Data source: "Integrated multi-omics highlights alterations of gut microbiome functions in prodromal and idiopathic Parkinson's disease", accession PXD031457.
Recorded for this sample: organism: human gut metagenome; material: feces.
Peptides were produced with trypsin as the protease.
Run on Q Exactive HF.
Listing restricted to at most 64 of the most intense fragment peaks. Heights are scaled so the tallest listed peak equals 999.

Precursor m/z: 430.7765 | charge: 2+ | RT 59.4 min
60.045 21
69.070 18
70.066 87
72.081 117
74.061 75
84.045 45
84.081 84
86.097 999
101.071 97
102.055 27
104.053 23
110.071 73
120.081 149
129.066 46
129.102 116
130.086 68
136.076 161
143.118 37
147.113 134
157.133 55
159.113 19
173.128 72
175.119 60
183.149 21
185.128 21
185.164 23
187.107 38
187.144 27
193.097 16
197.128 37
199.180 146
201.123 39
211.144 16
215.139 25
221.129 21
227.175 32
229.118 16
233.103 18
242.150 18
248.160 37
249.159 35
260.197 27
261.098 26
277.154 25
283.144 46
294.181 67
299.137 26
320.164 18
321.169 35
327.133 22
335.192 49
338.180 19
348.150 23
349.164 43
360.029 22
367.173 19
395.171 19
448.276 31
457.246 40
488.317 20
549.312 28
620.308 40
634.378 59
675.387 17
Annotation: y1 = 147.113; y2 = 248.160; y3 = 335.192; y4 = 448.276; y6 = 634.378; b2 = 227.175; y1-H2O = 129.102; y1-NH3 = 130.086; a2 = 199.180; internal-SV-CO = 159.113; internal-LS-CO = 173.128; internal-SV = 187.107; internal-LS = 201.123; Imm-S = 60.045; Imm-V = 72.081; Imm-T = 74.061; Imm-K-NH3 = 84.081; Imm-L/I = 86.097
Rank 1: LLSVLSTK
Chance of being right: 95%
Formula: C39H73N9O12
Bonds covered: 5 of 7
Neutral mass: 859.538 Da
Order not fixed by the main ion series: S3-V4